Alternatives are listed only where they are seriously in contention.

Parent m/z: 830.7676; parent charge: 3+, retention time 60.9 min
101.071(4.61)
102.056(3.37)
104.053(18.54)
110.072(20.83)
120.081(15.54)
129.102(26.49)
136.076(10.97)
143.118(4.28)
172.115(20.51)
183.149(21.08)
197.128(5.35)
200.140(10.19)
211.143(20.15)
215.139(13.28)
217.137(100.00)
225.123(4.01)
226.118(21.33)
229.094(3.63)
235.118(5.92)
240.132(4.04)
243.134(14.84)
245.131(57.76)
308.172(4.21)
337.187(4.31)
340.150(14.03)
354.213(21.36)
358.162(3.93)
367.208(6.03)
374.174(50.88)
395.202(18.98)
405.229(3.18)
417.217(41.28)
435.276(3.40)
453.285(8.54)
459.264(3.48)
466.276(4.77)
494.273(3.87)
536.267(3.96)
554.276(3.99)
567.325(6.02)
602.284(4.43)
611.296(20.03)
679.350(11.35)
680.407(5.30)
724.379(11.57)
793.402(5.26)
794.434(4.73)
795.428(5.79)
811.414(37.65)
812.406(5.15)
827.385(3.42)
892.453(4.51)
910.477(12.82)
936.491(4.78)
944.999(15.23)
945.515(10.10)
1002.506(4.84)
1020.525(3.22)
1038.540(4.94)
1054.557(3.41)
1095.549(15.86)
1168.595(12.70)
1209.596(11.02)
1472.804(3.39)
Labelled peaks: 417.217 is y4; 554.276 is y5; 611.296 is y6; 724.379 is y7; 811.414 is y8; 910.477 is y9; 1038.540 is y11; 1095.549 is y12; 1209.596 is y13; 944.999 is y19++; 1002.506 is y20++; 245.131 is b2; 374.174 is b3; 602.284 is b5; 827.385 is b7; 1054.557 is b9; 1168.595 is b10; 793.402 is y8-H2O; 892.453 is y9-H2O; 1020.525 is y11-H2O; 936.491 is y19-NH3++; 217.137 is a2; 183.149 is int(PI-CO); 211.143 is int(PI); 215.139 is int(LE-CO); 225.123 is int(LE-H2O); 226.118 is int(PQ); 229.094 is int(NGG); 235.118 is int(HP); 243.134 is int(LE); 308.172 is int(LGH); 340.150 is int(EID-H2O); 354.213 is int(PQK); 358.162 is int(EID); 395.202 is int(SLGH); 567.325 is int(PQKVN); 680.407 is int(PQKVNI); 101.071 is immonium Q; 102.056 is immonium E; 104.053 is immonium M; 110.072 is immonium H
Proposed peptide: MLEIDPQKVNINGGAVSLGHPIGM
Chance of being right: 0.99
Modifications: none
Calculated monoisotopic mass: 2489.2771 Da
Explained intensity: 78%
Bonds covered: 16 of 23
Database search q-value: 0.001
Protein: Acetyl-CoA acetyltransferase, mitochondrial (ACAT1, P24752)
Position in protein: 366-389
Precursor neutral mass: 2489.281 Da
Peptide ends: one end was not made by the enzyme
Stretches of unproven order: M1-L2, P6-Q7, K8-V9, G14-A15, P21-M24

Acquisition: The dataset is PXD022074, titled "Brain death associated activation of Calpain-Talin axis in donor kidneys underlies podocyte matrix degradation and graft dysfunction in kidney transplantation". Sample species: Homo sapiens. Sample details: run type: fraction series; material: kidney cortex biopsy, pooled; fraction: gel slice 15. The proteins were cleaved with trypsin. Data were collected on Q Exactive HF.